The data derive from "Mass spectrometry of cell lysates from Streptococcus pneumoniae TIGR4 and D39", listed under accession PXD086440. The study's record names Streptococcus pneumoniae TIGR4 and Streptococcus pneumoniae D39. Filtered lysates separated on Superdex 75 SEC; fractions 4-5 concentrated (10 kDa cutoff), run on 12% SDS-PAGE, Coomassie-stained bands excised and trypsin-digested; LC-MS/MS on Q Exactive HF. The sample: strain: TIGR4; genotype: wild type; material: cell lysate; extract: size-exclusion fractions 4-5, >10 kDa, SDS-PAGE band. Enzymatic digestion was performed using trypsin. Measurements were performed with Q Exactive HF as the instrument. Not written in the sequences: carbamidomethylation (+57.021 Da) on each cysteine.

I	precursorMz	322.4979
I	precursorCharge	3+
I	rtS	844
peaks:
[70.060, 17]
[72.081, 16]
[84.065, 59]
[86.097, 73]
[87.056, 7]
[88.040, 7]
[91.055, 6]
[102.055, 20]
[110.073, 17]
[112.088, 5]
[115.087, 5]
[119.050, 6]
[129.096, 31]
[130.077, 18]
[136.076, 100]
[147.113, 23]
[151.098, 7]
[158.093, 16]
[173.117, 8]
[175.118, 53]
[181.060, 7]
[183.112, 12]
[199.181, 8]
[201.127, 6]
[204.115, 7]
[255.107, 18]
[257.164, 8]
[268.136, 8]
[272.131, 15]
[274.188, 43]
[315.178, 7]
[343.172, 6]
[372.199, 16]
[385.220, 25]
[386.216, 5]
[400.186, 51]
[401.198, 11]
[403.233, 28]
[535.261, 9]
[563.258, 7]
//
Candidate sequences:
- DRAGYEVR [very high]
Modified residues: none | Chemical formula: C40H64N14O14 | Calculated mass: 964.4726 Da | Error: -0.8 ppm | Bonds covered: 5 of 7 | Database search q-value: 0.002 | Taxon: Streptococcus pneumoniae
What each peak is: y1 (175.118), y2 (274.188), y3 (403.233), b2 (272.131), b3 (343.172), b5 (563.258), y1-NH3 (158.093), y2-NH3 (257.164), y3-H2O (385.220), b2-NH3 (255.107), a1 (88.040), a3 (315.178), a5 (535.261), immonium V (72.081), immonium E (102.055), immonium R-NH3 (112.088), immonium Y (136.076)